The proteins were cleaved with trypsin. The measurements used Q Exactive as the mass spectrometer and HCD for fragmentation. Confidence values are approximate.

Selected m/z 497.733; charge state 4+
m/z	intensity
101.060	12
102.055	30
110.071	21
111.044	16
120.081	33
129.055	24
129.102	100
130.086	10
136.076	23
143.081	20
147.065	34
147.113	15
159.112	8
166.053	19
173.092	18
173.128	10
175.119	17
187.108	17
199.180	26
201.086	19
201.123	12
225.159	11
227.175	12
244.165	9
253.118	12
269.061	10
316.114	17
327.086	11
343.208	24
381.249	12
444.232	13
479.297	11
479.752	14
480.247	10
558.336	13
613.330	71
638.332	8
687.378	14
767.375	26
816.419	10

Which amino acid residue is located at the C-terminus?
Residue: arginine (R).

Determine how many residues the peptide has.
The peptide has 18 residues.

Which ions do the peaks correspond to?
102.055 -> imm E | 173.092 -> a2 | 175.119 -> y1 | 201.086 -> b2 | 316.114 -> b3 | 343.208 -> y3 | 444.232 -> y8++ | 479.752 -> y9++ | 558.336 -> y5 | 687.378 -> y6 | 816.419 -> y7

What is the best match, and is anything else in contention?
AEDVEDIEEAAEESKPAR - almost certain, 99%

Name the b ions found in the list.
b2 and b3.

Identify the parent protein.
Recombination repair protein 1 (Rrp1, P27864), residues 358 to 375.

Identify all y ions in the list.
y1, y3, y5, y6, y7, y8 and y9.